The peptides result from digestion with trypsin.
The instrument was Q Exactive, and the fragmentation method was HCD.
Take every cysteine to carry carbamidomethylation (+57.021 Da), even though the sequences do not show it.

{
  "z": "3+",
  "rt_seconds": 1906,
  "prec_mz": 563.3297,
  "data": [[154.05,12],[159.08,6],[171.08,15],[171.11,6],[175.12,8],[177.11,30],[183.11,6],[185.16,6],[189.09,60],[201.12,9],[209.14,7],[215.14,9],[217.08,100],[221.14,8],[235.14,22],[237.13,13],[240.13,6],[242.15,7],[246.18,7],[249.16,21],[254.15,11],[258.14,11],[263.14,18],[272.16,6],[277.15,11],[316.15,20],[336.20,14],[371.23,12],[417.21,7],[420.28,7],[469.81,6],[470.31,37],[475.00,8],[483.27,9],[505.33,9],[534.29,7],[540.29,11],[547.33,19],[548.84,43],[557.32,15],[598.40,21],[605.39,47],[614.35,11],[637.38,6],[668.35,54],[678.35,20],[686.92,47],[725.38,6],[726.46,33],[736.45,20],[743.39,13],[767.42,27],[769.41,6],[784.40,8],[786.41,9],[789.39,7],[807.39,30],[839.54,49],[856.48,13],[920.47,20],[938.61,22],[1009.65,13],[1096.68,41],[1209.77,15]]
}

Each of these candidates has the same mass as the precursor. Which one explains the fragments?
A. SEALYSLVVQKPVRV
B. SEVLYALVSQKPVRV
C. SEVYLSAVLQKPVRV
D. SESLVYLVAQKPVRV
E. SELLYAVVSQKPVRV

SEVYLSAVLQKPVRV, listed as C.

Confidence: firm
Labelled peaks: y4 (470.31); y5 (598.40); y6 (726.46); y7 (839.54); y7++ (420.28); y8 (938.61); y8++ (469.81); y9 (1009.65); y9++ (505.33); y10 (1096.68); y10++ (548.84); y11 (1209.77); y11++ (605.39); y12++ (686.92); y13++ (736.45); b2 (217.08); b3 (316.15); a2 (189.09); precursor-H2O+++ (557.32); internal SA (159.08); internal AV (171.11); internal LS-H2O (183.11); internal LS (201.12); internal VY-CO (235.14); internal SAV-H2O (240.13); internal LQ (242.15); internal YL-CO (249.16); internal LSA-H2O (254.15); internal SAV (258.14); internal VY (263.14); internal LSA (272.16); internal YL (277.15); internal LSAV (371.23)